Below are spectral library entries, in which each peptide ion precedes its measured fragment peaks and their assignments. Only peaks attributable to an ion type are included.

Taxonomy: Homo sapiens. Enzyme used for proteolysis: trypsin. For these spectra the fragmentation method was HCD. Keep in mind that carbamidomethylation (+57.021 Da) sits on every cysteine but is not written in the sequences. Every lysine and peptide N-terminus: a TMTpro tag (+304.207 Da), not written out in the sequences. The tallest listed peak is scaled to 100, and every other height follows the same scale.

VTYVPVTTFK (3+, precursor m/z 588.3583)
120.081 <16>(imm F)  136.075 <24>(imm Y)  169.133 <46>(internal VP-CO)  175.107 <7>(internal TT-CO)
185.092 <7>(internal TT-H2O)  197.128 <25>(internal VP)  201.123 <4>(internal VT)  203.102 <3>(internal TT)
280.165 <15>(internal PVT-H2O)  298.175 <10>(internal PVT)  299.698 <3>(y2^2)  305.215 <7>(cleaved tag)
376.288 <6>(a1)  404.283 <23>(b1)  451.320 <53>(y1)  487.320 <12>(b2-H2O)
505.331 <39>(b2)  598.388 <43>(y2)  640.399 <17>(a3)  650.383 <18>(b3-H2O)
668.393 <100>(b3)  699.435 <24>(y3)  739.466 <15>(a4)  767.461 <99>(b4)
800.482 <32>(y4)  899.551 <5>(y5)  996.603 <5>(y6)
Confidence in the match: almost certain